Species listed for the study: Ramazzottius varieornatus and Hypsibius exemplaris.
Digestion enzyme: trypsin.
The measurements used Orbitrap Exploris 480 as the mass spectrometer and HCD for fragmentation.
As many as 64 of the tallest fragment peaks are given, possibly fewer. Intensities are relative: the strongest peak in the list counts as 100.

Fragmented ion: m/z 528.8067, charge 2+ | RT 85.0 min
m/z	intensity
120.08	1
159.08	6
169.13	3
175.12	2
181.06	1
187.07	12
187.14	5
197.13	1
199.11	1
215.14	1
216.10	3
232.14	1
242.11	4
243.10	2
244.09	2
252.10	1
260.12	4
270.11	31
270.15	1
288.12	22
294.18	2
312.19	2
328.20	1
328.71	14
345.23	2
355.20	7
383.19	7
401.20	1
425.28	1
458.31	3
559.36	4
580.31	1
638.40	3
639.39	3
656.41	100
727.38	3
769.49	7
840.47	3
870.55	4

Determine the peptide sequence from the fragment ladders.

For precursor m/z 528.8067 and charge 2+: neutral mass 1055.599 Da.

y ions in order from the C-terminus, measured from water plus a proton (19.018):
y1 175.12: +156.10 = R
y2 232.14: +57.02 = G
y3 345.23: +113.09 = L/I
y4 458.31: +113.08 = L/I
y5 559.36: +101.05 = T
y6 656.41: +97.05 = P
y7 769.49: +113.08 = L/I
y8 870.55: +101.06 = T
Intact peptide (MH+) less the final y ion: 186.06 = a gap that fits A + D, or E + G (order open)

Start at 1.007 (a proton) and follow the b series from the N-terminus:
b? 187.07: +186.06 = a gap that fits W, or A + D, or E + G (order open)
b? 288.12: +101.05 = T
b? 401.20: +113.08 = L/I

What the steps support is (186.06 Da)TLPTLLGR; they leave the rest open. L is written for L/I.

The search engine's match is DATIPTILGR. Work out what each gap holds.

186.06 Da is DA, whose residues add up to 186.064.
Calculated mass 1055.598 Da; observed 1055.599 Da.

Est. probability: 0.99
Fragment annotation: 159.08 (a(2)), 175.12 (y(1)), 187.07 (b(2)), 187.14 (internal TI-CO), 197.13 (internal TI-H2O), 199.11 (internal PT), 215.14 (internal TI), 232.14 (y(2)), 260.12 (a(3)), 270.11 (b(3)-H2O), 288.12 (b(3)), 294.18 (internal TIP-H2O), 312.19 (internal TIP), 328.20 (y(3)-NH3), 328.71 (y(6)++), 345.23 (y(3)), 383.19 (b(4)-H2O), 401.20 (b(4)), 425.28 (internal IPTI), 458.31 (y(4)), 559.36 (y(5)), 638.40 (y(6)-H2O), 639.39 (y(6)-NH3), 656.41 (y(6)), 769.49 (y(7)), 870.55 (y(8))